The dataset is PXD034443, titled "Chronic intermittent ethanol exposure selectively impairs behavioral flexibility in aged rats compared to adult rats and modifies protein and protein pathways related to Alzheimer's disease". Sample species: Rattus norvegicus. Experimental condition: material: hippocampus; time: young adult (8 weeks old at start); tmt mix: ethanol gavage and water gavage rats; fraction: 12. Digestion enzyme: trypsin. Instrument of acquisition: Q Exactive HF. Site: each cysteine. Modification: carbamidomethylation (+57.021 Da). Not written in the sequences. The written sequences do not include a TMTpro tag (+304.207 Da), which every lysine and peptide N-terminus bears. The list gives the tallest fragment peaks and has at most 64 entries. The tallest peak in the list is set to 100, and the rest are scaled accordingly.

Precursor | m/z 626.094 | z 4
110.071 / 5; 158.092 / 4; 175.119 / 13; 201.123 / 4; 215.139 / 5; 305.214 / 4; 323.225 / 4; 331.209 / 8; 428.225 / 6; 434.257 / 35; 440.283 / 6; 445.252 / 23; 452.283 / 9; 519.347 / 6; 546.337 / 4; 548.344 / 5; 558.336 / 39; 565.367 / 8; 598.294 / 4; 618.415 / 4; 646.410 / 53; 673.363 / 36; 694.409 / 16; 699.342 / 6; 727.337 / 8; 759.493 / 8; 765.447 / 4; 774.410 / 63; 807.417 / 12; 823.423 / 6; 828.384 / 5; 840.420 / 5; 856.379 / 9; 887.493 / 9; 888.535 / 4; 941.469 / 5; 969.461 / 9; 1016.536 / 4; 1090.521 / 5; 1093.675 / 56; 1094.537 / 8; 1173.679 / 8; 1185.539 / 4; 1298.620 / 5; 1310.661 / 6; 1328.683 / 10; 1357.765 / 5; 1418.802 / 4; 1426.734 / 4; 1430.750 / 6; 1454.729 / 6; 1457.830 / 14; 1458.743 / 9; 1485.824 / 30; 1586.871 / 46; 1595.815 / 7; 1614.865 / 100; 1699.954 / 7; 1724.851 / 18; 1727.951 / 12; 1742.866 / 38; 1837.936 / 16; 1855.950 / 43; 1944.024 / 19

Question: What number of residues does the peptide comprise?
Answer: It has 19 residues.

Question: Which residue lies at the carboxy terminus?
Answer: Arginine, symbol R.

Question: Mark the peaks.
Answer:
mz,ion
158.092,y1-NH3
175.119,y1
215.139,internal LT
305.214,whole tag
331.209,y3
428.225,y4-NH3
434.257,b1
445.252,y4
519.347,a2
558.336,y5
618.415,a3
646.410,b3
673.363,y6
759.493,b4
774.410,y7
807.417,y14++
887.493,y8
888.535,b5
1016.536,y9
1173.679,b7
1310.661,y12-H2O
1328.683,y12
1357.765,b9
1457.830,a10
1485.824,b10
1586.871,a11
1595.815,y14-H2O
1614.865,b11
1699.954,a12
1724.851,y15-H2O
1727.951,b12
1742.866,y15
1837.936,y16-H2O
1855.950,y16
1944.024,b14

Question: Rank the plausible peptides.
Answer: EIVIEERPSQELTDLNGVR
Match probability: 99%
Not ruled out: none close

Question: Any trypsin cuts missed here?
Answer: The peptide contains none.

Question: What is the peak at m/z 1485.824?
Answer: The peak at m/z 1485.824 is b10: the first 10 residues (EIVIEERPSQ), charge 1+.

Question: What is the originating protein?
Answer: Methylthioribose-1-phosphate isomerase (Mri1, Q5HZE4), residues 294 to 312 (not unique: other genes encoding it, 1).